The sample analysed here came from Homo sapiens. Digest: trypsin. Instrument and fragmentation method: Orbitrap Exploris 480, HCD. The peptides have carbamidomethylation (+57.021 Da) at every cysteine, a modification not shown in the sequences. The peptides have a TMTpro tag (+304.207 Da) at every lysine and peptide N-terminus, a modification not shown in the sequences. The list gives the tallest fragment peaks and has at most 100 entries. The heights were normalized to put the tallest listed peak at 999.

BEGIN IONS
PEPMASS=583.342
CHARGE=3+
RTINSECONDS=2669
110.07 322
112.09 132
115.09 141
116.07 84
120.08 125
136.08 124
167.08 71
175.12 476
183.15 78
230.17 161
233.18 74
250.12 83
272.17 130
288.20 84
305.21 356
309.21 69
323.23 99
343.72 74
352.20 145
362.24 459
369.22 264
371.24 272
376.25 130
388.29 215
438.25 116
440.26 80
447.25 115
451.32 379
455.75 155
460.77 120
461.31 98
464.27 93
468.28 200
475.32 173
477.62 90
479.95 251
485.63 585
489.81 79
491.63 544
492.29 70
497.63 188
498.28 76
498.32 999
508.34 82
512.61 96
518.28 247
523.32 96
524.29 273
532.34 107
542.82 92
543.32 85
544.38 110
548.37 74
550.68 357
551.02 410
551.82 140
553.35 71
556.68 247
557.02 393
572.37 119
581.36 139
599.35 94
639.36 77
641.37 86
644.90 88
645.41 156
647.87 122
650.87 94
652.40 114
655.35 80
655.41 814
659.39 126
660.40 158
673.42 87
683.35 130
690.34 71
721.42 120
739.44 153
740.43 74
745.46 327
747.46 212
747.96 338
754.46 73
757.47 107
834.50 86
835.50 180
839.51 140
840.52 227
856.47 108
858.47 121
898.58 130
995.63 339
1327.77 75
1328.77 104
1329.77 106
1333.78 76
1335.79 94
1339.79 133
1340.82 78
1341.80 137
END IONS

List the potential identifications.
1. GPLT(+79.97)PPKPPR - very high

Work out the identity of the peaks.
112.09	imm R-NH3
175.12	y1
272.17	y2
305.21	whole tag
352.20	y3-NH3
362.24	b1
369.22	y3
498.32	y6^2
544.38	a3
550.68	parent-H3PO4^3
551.02	parent-H3PO4^3 iso1
572.37	b3
644.90	y9-H3PO4^2
655.41	b4-H3PO4
898.58	y5
995.63	y6

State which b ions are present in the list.
b1 and b3.

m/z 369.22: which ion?
m/z 369.22 is identified as y3, representing the last 3 residues (PPR), charge 1+.

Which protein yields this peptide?
Disks large homolog 5 (DLG5, Q8TDM6), residues 1008 to 1017.